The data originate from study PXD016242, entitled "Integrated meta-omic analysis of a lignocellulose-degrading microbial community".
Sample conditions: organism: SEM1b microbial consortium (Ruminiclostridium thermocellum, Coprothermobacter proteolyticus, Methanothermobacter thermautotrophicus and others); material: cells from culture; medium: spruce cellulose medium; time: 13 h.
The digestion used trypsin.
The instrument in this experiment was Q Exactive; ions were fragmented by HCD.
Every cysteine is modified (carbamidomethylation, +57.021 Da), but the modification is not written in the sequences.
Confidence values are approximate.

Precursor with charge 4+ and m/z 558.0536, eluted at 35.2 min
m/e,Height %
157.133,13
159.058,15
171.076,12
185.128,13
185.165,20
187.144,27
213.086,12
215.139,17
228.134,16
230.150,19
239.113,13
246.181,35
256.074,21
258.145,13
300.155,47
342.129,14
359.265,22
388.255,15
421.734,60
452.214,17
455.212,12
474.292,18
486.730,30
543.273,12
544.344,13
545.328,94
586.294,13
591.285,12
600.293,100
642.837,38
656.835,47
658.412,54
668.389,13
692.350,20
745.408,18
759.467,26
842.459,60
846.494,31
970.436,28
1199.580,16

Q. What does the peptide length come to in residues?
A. Number of residues: 22.

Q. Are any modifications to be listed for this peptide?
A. Yes, this peptide carries deamidation on N19.

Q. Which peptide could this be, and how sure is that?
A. TKDSFGHAQLGGLASTLAN[Deamidated]IVK, 0.99

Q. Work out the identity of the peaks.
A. 600.293: b12^2; 545.328: y5; 658.412: y6; 300.155: internal LAN[Deamidated]; 656.835: b13^2; 246.181: y2; 846.494: y8; 486.730: b9^2; 187.144: internal TL-CO; 759.467: y7; 359.265: y3; 692.350: b14^2; 230.150: b2; 474.292: y4; 215.139: internal TL; 1199.580: b12; 228.134: internal LGG; 157.133: internal LA-CO; 185.128: internal LA; 591.285: b12-H2O^2; 543.273: b10^2

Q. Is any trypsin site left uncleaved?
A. 1, located after K2.

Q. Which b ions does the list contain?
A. b2, b9, b10, b12, b13 and b14.